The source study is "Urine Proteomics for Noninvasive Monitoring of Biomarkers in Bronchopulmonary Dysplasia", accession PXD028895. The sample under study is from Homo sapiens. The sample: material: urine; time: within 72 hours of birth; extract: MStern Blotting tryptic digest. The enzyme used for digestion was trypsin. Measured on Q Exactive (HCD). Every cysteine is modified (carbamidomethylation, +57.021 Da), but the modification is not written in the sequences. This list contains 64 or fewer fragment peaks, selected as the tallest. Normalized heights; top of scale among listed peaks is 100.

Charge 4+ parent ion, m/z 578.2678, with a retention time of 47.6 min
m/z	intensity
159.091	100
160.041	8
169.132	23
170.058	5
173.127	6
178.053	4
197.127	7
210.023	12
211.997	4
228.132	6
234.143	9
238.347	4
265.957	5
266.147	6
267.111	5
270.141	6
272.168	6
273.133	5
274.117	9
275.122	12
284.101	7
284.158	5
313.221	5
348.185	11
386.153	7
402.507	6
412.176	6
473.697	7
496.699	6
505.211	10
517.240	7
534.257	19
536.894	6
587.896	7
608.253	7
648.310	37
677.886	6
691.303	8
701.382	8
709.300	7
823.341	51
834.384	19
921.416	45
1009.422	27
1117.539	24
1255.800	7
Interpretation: HHEGFTNWPSPVSWNWNSK
Est. probability: 99%
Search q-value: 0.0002; Measured neutral mass: 2309.042 Da
Peak annotations:
234.143 y2
348.185 y3
534.257 y4
648.310 y5
834.384 y6
921.416 y7
1117.539 y9
275.122 b2
608.253 b5
709.300 b6
823.341 b7
412.176 b7(2+)
1009.422 b8
505.211 b8(2+)
517.240 y4-NH3
386.153 b3-H2O
496.699 b8-NH3(2+)
169.132 int(PV-CO)
197.127 int(PV)
266.147 int(SPV-H2O)
274.117 int(SW)
284.158 int(SPV)
159.091 imm. W